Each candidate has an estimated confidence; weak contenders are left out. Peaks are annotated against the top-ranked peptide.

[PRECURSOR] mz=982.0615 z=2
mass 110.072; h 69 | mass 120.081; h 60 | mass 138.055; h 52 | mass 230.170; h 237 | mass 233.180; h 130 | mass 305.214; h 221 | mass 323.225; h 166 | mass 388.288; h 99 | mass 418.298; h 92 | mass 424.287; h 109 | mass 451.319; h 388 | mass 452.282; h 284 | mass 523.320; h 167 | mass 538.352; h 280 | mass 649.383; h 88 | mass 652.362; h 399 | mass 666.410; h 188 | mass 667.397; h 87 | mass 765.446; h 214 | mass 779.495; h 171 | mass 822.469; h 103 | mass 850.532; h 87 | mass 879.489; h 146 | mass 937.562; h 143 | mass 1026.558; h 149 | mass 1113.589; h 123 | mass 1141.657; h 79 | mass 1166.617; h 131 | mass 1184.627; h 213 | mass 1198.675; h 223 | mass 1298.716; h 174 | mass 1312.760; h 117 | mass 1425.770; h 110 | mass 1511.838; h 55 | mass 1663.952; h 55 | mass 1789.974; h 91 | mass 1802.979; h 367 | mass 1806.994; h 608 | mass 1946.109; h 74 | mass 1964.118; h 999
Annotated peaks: 120.081: immonium F, 305.214: tag ion, 424.287: a1, 451.319: y1, 452.282: b1, 523.320: b2, 538.352: y2, 649.383: y3-NH3, 652.362: b3, 666.410: y3, 765.446: b4, 779.495: y4, 822.469: b5, 850.532: y5, 879.489: b6, 937.562: y6, 1026.558: b7, 1113.589: b8, 1141.657: y8, 1166.617: b9-H2O, 1184.627: b9, 1198.675: y9, 1425.770: b11, 1511.838: y12
Possible identities:
  [TMTpro]-FAELGGFSAIQSK[TMTpro], 99%
Chemical formula: C78[13C]14H145N17[15N]4O25
Source protein: Ubiquitin carboxyl-terminal hydrolase 24 (USP24, A0A9F2N603)
Residues: 250-262
Species: Python bivittatus
Residues whose order the peaks leave open: none

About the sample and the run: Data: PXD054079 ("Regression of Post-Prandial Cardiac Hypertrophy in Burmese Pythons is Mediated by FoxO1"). The material is from Python bivittatus. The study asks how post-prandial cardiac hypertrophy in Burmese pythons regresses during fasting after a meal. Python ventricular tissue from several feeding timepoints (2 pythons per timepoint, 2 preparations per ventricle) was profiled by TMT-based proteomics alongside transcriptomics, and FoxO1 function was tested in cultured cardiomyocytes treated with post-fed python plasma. Conditions of this sample: material: heart ventricle tissue; mixed: pooled feeding timepoints (TMT multiplex). The digest was prepared with trypsin. Instrument | Q Exactive HF-X. Where isotope peaks gave a fragment's charge, it was converted to its singly charged m/z.